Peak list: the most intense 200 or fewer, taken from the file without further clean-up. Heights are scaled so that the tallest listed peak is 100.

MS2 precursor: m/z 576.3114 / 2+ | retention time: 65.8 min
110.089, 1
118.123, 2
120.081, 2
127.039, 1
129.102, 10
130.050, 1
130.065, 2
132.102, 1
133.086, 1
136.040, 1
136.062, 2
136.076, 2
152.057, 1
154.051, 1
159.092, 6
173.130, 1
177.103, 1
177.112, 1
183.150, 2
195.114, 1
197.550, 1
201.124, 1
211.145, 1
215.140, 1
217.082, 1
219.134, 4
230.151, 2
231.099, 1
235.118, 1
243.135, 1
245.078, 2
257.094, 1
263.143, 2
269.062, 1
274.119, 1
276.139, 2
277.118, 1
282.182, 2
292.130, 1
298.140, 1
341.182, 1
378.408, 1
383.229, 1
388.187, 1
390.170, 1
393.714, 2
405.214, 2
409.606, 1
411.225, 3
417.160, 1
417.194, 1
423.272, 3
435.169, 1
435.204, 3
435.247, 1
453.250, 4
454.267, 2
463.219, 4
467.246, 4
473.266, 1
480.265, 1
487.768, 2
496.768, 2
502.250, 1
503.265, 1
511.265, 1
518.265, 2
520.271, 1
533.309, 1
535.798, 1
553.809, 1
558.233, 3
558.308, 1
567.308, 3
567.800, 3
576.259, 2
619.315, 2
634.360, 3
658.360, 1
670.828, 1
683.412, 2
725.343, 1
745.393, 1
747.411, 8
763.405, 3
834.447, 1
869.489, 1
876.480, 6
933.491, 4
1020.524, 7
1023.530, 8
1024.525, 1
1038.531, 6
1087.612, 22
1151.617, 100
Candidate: KM[Oxidation]LETKWSL
Estimated probability: 99%
Also possible: nothing close
Mods: oxidation on M2; Calculated monoisotopic mass: 1150.6056 Da; Explained intensity: 58%; Backbone bonds with an ion: 8 of 8; Source protein: Keratin, type II cytoskeletal 8 (KRT8, P05787); Location: 117-125; Species: Homo sapiens; Observed mass: 1150.608 Da; Order not fixed by the main ion series: none
Labelled peaks:
y1: 132.102
Imm-W: 159.092
y2-H2O: 201.124
y2: 219.134
b2: 276.139
int(M[Oxidation]LE): 390.170
y3: 405.214
b4-CH4SO: 454.267
b7 2+: 467.246
b8-NH3 2+: 502.250
y8-H2O 2+: 503.265
b4: 518.265
y4: 533.309
p-H2O 2+: 567.308
p-NH3 2+: 567.800
b5: 619.315
y5: 634.360
b6-CH4SO: 683.412
y6-H2O: 745.393
b6: 747.411
y6: 763.405
b7-CH4SO: 869.489
y7: 876.480
b7: 933.491
b8: 1020.524
y8: 1023.530
y8 13C: 1024.525
p: 1151.617

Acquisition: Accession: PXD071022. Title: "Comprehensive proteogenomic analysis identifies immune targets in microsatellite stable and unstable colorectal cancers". Taxonomy: Homo sapiens. Sample details: material: primary tumor tissue (rectum); clinical group: rectum adenocarcinoma; extract: HLA class I peptides (W6/32 immunoprecipitation). A protease was not used on the sample before the peptides were measured. Instrument: Orbitrap Ascend.